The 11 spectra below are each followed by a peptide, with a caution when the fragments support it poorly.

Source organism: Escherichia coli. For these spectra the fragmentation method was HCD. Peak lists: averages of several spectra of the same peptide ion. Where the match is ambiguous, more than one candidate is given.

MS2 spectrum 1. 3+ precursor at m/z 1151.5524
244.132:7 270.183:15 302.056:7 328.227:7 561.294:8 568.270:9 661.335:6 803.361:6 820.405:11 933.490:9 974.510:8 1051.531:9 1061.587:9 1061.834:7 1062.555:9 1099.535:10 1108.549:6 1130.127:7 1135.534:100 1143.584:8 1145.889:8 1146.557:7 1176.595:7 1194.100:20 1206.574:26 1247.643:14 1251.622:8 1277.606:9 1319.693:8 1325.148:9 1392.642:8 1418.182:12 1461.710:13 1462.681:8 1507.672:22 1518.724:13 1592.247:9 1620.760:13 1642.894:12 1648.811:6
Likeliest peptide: GVLFNSGEFN[+0.9840]GLDHEAAFN[+0.9840]AIADKLTAMGVGER
Probability: 90%
Elemental formula: C151H230N40O51S; Backbone bonds with an ion: 14 of 32; Protein match: Leucine--tRNA ligase (leuS, P07813)
What each peak is: 270.183 is b_3+, 820.405 is y_8+, 933.490 is y_9+, 1051.531 is y_20++, 1061.587 is y_10+, 1061.834 is y_30+++, 1099.535 is y_31+++, 1145.889 is p-NH3+++, 1176.595 is y_11+, 1194.100 is y_23++, 1247.643 is y_12+, 1251.622 is y_24++, 1325.148 is y_25++, 1418.182 is y_27++, 1461.710 is y_28++, 1518.724 is y_29++, 1592.247 is y_30++, 1648.811 is y_31++

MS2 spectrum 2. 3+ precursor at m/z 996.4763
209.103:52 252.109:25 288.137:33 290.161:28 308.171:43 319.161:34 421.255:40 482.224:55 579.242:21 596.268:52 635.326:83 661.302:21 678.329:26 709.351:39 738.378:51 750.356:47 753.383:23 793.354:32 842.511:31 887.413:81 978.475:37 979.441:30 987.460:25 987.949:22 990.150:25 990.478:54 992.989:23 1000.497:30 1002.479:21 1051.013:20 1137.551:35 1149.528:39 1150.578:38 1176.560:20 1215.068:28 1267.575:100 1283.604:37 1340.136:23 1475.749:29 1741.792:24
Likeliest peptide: HAVIHN[+0.9840]QSN[+0.9840]GSTYTPLQHIHN[+0.9840]GQGAFR
Probability: 90%
Elemental formula: C129H191N41O42; Backbone bonds with an ion: 10 of 26; Protein match: 2-oxoglutarate dehydrogenase E1 component (sucA, P0AFG3)
What each peak is: 209.103 is b_2+, 290.161 is b_3-H2O+, 308.171 is b_3+, 421.255 is b_4+, 635.326 is y_6+, 738.378 is y_13++, 750.356 is y_7+, 887.413 is y_8+, 990.478 is p-H2O+++, 992.989 is y_18++, 1000.497 is y_9+, 1051.013 is b_19++, 1137.551 is y_10+, 1149.528 is y_21-NH3++, 1475.749 is y_13+

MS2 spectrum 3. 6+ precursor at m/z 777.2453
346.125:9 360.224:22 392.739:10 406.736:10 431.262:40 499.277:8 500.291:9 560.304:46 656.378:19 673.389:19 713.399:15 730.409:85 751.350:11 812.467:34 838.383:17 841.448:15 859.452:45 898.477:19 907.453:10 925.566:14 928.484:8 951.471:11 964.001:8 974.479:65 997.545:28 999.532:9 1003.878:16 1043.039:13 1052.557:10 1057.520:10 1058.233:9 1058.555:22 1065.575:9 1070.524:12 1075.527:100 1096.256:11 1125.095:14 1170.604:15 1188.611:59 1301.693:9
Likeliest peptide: GQPSKPFVGVLSAGINAASPNKELAKEFLENYLLTDEGLEAVNK
Probability: 90%
Elemental formula: C209H333N53O67; Backbone bonds with an ion: 13 of 43; Protein match: Maltose/maltodextrin-binding periplasmic protein (malE, P0AEX9)
What each peak is: 346.125 is TDE internal, 360.224 is y_3+, 431.262 is y_4+, 499.277 is b_10++, 500.291 is PFVGV internal, 560.304 is y_5+, 656.378 is PSKPFV internal, 673.389 is y_6+, 730.409 is y_7+, 859.452 is y_8+, 898.477 is b_9+, 974.479 is y_9+, 997.545 is b_10+, 1052.557 is b_22-NH3++, 1057.520 is y_10-H2O+, 1065.575 is b_31+++, 1075.527 is y_10+, 1170.604 is y_11-H2O+, 1188.611 is y_11+, 1301.693 is y_12+

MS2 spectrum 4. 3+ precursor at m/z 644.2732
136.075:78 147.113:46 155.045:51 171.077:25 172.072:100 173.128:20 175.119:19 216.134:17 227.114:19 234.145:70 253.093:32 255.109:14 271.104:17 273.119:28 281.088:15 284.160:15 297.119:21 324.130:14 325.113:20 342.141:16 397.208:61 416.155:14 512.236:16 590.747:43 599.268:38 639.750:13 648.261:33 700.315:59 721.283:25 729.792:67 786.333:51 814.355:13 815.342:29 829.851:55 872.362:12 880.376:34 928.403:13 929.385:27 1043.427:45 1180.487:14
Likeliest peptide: GNTSLYDHNNN[+0.9840]TSDYSK
Probability: 40%
Other possibilities: GNTSLYDHN[+0.9840]NNTSDYSK 30%; GNTSLYDHNN[+0.9840]NTSDYSK 25%
Same sequence; the site is what is uncertain.
Protein match: Protease 7 (ompT, P09169)
What each peak is (best match): 136.075 is imm. Y, 147.113 is y_1+, 155.045 is b_2-NH3+, 172.072 is b_2+, 216.134 is y_2-H2O+, 234.145 is y_2+, 253.093 is DH internal, 255.109 is b_3-H2O+, 273.119 is b_3+, 342.141 is b_4-H2O+, 397.208 is y_3+, 416.155 is YDH internal, 512.236 is y_4+, 590.747 is y_10++, 599.268 is y_5+, 639.750 is y_11-NH3++, 648.261 is y_11++, 700.315 is y_6+, 721.283 is y_12-NH3++, 729.792 is y_12++, 786.333 is y_13++, 815.342 is y_7+, 829.851 is y_14++, 880.376 is y_15++, 929.385 is y_8+, 1043.427 is y_9+, 1180.487 is y_10+

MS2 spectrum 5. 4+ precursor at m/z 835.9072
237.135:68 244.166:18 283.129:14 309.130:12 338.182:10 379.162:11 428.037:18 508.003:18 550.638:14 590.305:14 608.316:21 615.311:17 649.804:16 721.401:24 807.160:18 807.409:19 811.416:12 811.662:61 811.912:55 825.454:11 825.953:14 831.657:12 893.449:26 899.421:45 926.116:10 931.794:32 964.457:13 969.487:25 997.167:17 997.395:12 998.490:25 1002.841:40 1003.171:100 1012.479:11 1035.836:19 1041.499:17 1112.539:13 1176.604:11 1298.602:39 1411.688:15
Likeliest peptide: H[+79.9663]VTLNGSEESIITDDERPFVAHRPSAVQR
Probability: 60%
Other possibilities: something else 40%
What each peak is: 550.638 is y_14+++, 811.416 is p-H3PO4++++, 825.454 is y_14++, 825.953 is y_14++ iso1, 831.657 is p-NH3++++, 899.421 is y_24+++

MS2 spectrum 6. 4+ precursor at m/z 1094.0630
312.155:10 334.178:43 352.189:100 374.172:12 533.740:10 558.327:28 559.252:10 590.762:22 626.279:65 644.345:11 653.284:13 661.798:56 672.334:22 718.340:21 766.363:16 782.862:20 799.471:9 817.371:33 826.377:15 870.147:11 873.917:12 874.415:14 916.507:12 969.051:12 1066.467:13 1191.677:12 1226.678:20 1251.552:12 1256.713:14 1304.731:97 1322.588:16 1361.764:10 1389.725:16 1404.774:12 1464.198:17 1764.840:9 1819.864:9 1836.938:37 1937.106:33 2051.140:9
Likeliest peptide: HHQTYVNN[+0.9840]ANAALESLPEFAN[+0.9840]LPVEELITKLDQLPADKK
Probability: 45%
Other possibilities: HHQTYVN[+0.9840]NANAALESLPEFAN[+0.9840]LPVEELITKLDQLPADKK 45%
Same sequence; the site is what is uncertain.
Protein match: Superoxide dismutase [Mn] (sodA, P00448)
What each peak is (best match): 374.172 is PEF internal, 533.740 is b_9++, 558.327 is y_5+, 590.762 is b_10++, 626.279 is b_11++, 653.284 is b_12-NH3++, 661.798 is b_12++, 718.340 is b_13++, 766.363 is b_6+, 782.862 is b_14++, 799.471 is y_7+, 817.371 is b_15-H2O++, 826.377 is b_15++, 873.917 is b_16-H2O++, 874.415 is b_16-NH3++, 969.051 is y_17++, 1066.467 is b_9+, 1251.552 is b_11+, 1256.713 is y_11+, 1322.588 is b_12+, 1361.764 is y_24++, 1764.840 is b_16+, 1937.106 is y_17+

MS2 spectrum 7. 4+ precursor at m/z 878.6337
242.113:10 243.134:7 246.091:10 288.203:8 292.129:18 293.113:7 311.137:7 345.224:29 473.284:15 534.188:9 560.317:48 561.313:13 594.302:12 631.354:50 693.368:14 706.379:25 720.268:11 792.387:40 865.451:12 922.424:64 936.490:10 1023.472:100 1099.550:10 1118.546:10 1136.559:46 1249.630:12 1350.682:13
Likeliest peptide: GSMEEWQAMGVMNYEMESATLLTMC[+57.0215]ASQGLR
Probability: 90%
Elemental formula: C145H231N39O50S6; Backbone bonds with an ion: 12 of 30; Protein match: Uridine phosphorylase (udp, P12758)
What each peak is: 246.091 is MN internal, 288.203 is y_2+, 293.113 is YE internal, 345.224 is y_3+, 473.284 is y_4+, 534.188 is b_5+, 560.317 is y_5+, 561.313 is y_5+ iso1, 631.354 is y_6+, 720.268 is b_6+, 922.424 is y_8+, 1023.472 is y_9+, 1118.546 is y_10-H2O+, 1136.559 is y_10+, 1249.630 is y_11+, 1350.682 is y_12+

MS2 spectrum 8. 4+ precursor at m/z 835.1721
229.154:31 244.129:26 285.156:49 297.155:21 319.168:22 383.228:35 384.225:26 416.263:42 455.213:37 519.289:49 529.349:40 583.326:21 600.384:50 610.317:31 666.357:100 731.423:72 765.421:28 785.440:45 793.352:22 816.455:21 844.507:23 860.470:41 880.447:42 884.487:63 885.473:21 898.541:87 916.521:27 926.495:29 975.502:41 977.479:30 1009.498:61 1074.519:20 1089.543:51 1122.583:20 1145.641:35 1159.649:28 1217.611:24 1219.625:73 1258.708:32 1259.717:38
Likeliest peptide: GLNVMQN[+0.9840]LLTAHPDVQAVFAQNDEMALGALR
Probability: 90%
Elemental formula: C144H233N41O46S2; Backbone bonds with an ion: 10 of 30; Protein match: Ribose import binding protein RbsB (rbsB, P02925)
What each peak is: 285.156 is b_3+, 384.225 is b_4+, 416.263 is y_4+, 529.349 is y_5+, 600.384 is y_6+, 610.317 is PDVQAV internal, 731.423 is y_7+, 860.470 is y_8+, 975.502 is y_9+, 1089.543 is y_10+, 1217.611 is y_11+

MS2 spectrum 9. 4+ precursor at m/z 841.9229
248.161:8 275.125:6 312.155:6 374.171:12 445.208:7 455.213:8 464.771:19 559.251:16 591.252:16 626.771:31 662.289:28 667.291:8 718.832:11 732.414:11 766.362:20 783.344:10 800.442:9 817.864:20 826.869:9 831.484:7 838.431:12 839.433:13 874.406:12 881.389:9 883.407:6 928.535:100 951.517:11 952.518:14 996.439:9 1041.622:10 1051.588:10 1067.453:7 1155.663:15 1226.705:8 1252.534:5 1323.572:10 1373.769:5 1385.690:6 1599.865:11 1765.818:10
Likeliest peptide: HHQTYVN[+0.9840]N[+0.9840]ANAALESLPEFANLPVEELITK
Probability: 80%
Other possibilities: HHQTYVN[+0.9840]NAN[+0.9840]AALESLPEFANLPVEELITK 15%
Same sequence; the site is what is uncertain.
Protein match: Superoxide dismutase [Mn] (sodA, P00448)
What each peak is (best match): 248.161 is y_2+, 275.125 is b_2+, 374.171 is PEF internal, 445.208 is PEFA internal, 455.213 is PVEE internal, 464.771 is y_8++, 559.251 is PEFAN internal, 591.252 is b_10++, 626.771 is b_11++, 662.289 is b_12++, 667.291 is b_5+, 718.832 is b_13++, 732.414 is y_6+, 766.362 is b_6+, 800.442 is y_14++, 817.864 is b_15-H2O++, 826.869 is b_15++, 831.484 is y_7+, 874.406 is b_16-H2O++, 881.389 is b_7+, 883.407 is b_16++, 928.535 is y_8+, 1041.622 is y_9+, 1067.453 is b_9+, 1155.663 is y_10+, 1226.705 is y_11+, 1252.534 is b_11+, 1323.572 is b_12+, 1373.769 is y_12+, 1599.865 is y_14+, 1765.818 is b_16+

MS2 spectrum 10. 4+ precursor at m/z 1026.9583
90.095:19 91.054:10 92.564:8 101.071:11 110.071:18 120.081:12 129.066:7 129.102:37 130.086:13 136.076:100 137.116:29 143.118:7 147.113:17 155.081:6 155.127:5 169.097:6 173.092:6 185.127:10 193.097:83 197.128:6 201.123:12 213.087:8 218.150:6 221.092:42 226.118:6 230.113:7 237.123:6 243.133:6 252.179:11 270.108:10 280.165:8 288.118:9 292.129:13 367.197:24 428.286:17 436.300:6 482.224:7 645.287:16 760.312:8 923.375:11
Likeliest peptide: GYATDIEMIGIEDGIVEFHRNN[+0.9840]ETTSC[+57.0215]KYDYDGYK
Probability: 30%
Other possibilities: GYATDIEMIGIEDGIVEFHRN[+0.9840]NETTSC[+57.0215]KYDYDGYK 30%; something else 40%
Same sequence; the site is what is uncertain.
What each peak is (best match): 110.071 is imm. H, 120.081 is imm. F, 129.102 is y_1-H2O+, 130.086 is y_1-NH3+, 136.076 is imm. Y, 147.113 is y_1+, 155.081 is AT-H2O internal, 173.092 is AT internal, 193.097 is a_2+, 221.092 is b_2+, 243.133 is IE internal, 270.108 is ATD-H2O internal, 288.118 is ATD internal, 292.129 is b_3+, 367.197 is y_3+, 482.224 is y_4+, 645.287 is y_5+, 760.312 is y_6+, 923.375 is y_7+

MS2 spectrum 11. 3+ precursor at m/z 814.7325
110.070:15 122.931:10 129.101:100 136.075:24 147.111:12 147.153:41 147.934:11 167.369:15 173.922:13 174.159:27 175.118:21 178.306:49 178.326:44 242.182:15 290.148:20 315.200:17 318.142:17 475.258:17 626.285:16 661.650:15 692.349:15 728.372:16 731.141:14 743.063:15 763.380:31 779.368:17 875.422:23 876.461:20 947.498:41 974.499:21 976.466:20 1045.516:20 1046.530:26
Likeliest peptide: HNINVNAIAPGYMATN[+0.9840]N[+0.9840]TQQLR
Probability: 90%
Elemental formula: C103H164N32O35S; Backbone bonds with an ion: 7 of 21; Protein match: 2-dehydro-3-deoxy-D-gluconate 5-dehydrogenase (kduD, P37769)
What each peak is: 110.070 is imm. H, 136.075 is imm. Y, 175.118 is y_1+, 318.142 is PGY internal, 692.349 is b_6+, 763.380 is b_7+, 875.422 is y_7+, 876.461 is b_8+, 947.498 is b_9+, 976.466 is y_8+